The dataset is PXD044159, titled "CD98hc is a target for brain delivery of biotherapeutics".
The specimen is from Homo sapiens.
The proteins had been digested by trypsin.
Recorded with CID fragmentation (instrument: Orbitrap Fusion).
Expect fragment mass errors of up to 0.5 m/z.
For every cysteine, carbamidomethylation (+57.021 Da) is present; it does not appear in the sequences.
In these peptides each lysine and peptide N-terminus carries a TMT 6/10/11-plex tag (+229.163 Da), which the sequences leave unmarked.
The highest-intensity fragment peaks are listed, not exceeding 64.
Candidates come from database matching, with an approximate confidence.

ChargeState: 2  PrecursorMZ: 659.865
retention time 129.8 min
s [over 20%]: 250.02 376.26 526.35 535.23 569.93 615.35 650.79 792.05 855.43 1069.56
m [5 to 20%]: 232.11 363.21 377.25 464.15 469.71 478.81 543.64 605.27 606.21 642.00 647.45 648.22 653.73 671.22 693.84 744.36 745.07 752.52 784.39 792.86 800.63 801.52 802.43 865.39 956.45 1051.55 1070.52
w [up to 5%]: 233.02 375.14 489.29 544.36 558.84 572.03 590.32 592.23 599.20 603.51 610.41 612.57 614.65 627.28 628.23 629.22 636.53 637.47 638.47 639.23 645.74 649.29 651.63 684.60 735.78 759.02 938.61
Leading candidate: LAEQIATLCA (very high, 99%)
Modified residues: only the fixed ones | Matched intensity: 43% | Bond coverage: 5 of 9 | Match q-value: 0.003 | Source protein: Syntaxin-binding protein 1 (STXBP1, P61764) | Organism: Homo sapiens | Residues the ladder does not order: L1-Q4, C9-A10
Peak annotations:
250.02 y(2)
363.21 y(3)
464.15 y(4)
535.23 y(5)
648.22 y(6)
649.29 y(6) 13C
650.79 precursor-H2O++
671.22 b(4)
784.39 b(5)
855.43 b(6)
956.45 b(7)
1051.55 b(8)-H2O
1069.56 b(8)
1070.52 b(8) 13C